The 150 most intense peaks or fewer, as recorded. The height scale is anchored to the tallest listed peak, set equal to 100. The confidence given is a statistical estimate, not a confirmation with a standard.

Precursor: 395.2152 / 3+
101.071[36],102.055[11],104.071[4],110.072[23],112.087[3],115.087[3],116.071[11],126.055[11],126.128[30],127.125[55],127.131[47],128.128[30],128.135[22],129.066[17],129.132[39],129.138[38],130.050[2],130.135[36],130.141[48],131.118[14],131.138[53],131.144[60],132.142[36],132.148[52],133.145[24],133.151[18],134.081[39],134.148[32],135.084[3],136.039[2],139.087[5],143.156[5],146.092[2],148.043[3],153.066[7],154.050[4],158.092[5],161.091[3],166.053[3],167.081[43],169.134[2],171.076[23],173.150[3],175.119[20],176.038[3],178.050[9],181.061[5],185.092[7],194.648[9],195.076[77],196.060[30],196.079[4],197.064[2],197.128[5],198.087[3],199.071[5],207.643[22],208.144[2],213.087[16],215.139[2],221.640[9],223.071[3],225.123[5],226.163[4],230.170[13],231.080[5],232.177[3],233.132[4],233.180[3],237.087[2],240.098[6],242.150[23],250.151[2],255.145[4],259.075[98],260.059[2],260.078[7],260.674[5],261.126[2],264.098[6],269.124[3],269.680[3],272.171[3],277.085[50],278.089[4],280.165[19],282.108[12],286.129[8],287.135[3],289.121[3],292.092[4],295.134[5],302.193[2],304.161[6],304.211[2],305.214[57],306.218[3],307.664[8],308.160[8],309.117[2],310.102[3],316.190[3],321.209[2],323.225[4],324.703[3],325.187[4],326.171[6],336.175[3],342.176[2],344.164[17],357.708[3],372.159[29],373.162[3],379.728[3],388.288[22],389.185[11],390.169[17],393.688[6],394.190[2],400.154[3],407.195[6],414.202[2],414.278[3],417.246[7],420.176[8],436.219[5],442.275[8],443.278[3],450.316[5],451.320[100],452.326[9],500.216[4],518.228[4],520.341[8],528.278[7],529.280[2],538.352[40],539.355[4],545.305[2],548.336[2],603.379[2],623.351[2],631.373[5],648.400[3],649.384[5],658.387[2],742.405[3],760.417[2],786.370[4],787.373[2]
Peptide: EM(ox)LQQSK(tmtpro) - 98%
Chemical formula: C43[13C]7H87N11[15N]2O17S | Error: -0.1 ppm | Matched intensity: 59% | Observed mass: 1182.624 Da | Order not shown by the fragments: E1-M2
Peak annotations: 101.07: immonium Q | 102.06: a1 | 126.13: tag reporter | 127.13: tag reporter | 127.13: tag reporter | 128.13: tag reporter | 128.14: tag reporter | 129.13: tag reporter | 129.14: tag reporter | 130.14: tag reporter | 130.14: tag reporter | 131.14: tag reporter | 131.14: tag reporter | 132.14: tag reporter | 132.15: tag reporter | 133.15: tag reporter | 133.15: tag reporter | 134.15: tag reporter | 213.09: b2-CH4SO | 226.16: y1^2 | 259.08: b2-H2O | 260.08: b2-H2O+i | 260.67: y2-H2O^2 | 269.68: y2^2 | 277.09: b2 | 278.09: b2+i | 305.21: cleaved tag | 306.22: cleaved tag+i | 324.70: y3-H2O^2 | 326.17: b3-CH4SO | 372.16: b3-H2O | 373.16: b3-H2O+i | 389.19: internal M(ox)LQ | 390.17: b3 | 451.32: y1 | 452.33: y1+i | 500.22: b4-H2O | 518.23: b4 | 520.34: y2-H2O | 538.35: y2 | 539.36: y2+i | 648.40: y3-H2O | 649.38: y3-NH3

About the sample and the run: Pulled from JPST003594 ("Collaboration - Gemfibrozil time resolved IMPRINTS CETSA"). The sample was obtained from Homo sapiens. The sample: strain: PC3; fraction: 18. Digest: trypsin. Spectra from Q Exactive, fragmentation method HCD.